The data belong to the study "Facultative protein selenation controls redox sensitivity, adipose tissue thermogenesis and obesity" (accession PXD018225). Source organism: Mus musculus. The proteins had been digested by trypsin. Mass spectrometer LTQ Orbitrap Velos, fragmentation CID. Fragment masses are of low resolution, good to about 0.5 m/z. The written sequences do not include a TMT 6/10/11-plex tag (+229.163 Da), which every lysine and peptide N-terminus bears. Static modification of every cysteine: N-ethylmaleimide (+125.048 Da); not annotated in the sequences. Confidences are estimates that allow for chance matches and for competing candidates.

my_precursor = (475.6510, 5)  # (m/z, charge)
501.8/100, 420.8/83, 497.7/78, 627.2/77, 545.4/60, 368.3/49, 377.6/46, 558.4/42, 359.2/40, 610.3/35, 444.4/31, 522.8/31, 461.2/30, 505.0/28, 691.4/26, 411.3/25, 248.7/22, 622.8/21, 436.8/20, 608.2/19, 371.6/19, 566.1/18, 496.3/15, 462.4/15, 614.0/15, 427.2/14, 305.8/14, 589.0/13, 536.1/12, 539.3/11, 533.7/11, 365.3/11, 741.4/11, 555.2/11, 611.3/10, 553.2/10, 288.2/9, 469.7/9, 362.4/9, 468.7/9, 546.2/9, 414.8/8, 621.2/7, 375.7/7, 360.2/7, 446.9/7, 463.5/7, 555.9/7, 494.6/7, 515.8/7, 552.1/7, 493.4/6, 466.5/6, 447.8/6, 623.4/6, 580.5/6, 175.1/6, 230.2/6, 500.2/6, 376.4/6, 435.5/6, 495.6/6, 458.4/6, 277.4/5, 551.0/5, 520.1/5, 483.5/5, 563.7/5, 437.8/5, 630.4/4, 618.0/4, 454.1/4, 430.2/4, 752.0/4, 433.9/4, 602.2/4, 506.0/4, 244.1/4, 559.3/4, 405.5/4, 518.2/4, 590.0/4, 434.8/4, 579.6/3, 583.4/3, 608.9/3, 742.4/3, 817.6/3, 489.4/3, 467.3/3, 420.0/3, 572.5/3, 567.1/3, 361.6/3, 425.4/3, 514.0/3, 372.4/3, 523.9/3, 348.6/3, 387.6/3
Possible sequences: {"SGVYKHEAGDMMGGHAIR": "very high"}
Theoretical neutral mass: 2373.2087 Da
Precursor mass error: +4.1 ppm
Share of listed intensity explained: 47%
Bond coverage: 12 of 17
Species: Mus musculus
Observed mass: 2373.219 Da
Residues whose order the peaks leave open: S1-K5, G9-D10
Peak assignments:
501.8,b10^3
497.7,b5^2
627.2,b14^3
545.4,b11^3
558.4,y11^2
359.2,y3
610.3,y6
522.8,y10^2
691.4,y13^2
248.7,y4^2
622.8,y12^2
436.8,y8^2
566.1,b6^2
496.3,y4
305.8,y6^2
741.4,y7
611.3,y6 13C
553.2,y5
288.2,y2
360.2,y3 13C
175.1,y1
742.4,y7 13C